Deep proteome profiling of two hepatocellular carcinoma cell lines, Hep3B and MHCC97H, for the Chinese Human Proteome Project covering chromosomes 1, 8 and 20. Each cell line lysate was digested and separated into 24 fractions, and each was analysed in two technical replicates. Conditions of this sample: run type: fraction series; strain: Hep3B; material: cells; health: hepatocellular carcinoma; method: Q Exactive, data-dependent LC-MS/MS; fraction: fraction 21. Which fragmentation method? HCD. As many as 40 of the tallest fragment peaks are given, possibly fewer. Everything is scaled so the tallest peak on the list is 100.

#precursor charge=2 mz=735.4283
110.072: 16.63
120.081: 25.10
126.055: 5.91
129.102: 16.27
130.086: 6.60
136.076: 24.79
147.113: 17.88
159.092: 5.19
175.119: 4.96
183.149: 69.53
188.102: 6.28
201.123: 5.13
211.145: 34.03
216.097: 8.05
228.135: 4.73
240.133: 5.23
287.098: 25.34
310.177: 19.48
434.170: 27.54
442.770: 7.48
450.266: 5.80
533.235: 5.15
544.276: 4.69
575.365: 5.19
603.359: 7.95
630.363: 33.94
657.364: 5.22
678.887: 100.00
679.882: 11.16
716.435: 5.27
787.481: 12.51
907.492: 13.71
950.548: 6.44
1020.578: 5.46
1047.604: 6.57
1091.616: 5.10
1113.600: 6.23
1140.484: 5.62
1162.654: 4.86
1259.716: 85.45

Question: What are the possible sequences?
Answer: LPPAALHLIAYYK
Confidence: 99%
Competing matches: none in contention

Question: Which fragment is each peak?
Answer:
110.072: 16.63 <immonium H>
120.081: 25.10 <?>
126.055: 5.91 <?>
129.102: 16.27 <y1-H2O>
130.086: 6.60 <y1-NH3>
136.076: 24.79 <immonium Y>
147.113: 17.88 <y1>
159.092: 5.19 <?>
175.119: 4.96 <?>
183.149: 69.53 <a2>
188.102: 6.28 <?>
201.123: 5.13 <?>
211.145: 34.03 <b2>
216.097: 8.05 <?>
228.135: 4.73 <?>
240.133: 5.23 <internal-PAA>
287.098: 25.34 <?>
310.177: 19.48 <y2>
434.170: 27.54 <?>
442.770: 7.48 <?>
450.266: 5.80 <b5>
533.235: 5.15 <?>
544.276: 4.69 <y4>
575.365: 5.19 <?>
603.359: 7.95 <internal-PAALHL>
630.363: 33.94 <y11++>
657.364: 5.22 <y5>
678.887: 100.00 <y12++>
679.882: 11.16 <?>
716.435: 5.27 <?>
787.481: 12.51 <?>
907.492: 13.71 <y7>
950.548: 6.44 <?>
1020.578: 5.46 <y8>
1047.604: 6.57 <?>
1091.616: 5.10 <y9>
1113.600: 6.23 <?>
1140.484: 5.62 <?>
1162.654: 4.86 <y10>
1259.716: 85.45 <y11>

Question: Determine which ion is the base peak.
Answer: m/z 678.887 represents y12++, namely the last 12 residues (PPAALHLIAYYK), charge 2+.

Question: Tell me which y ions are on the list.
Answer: y1, y2, y4, y5, y7, y8, y9, y10, y11 and y12.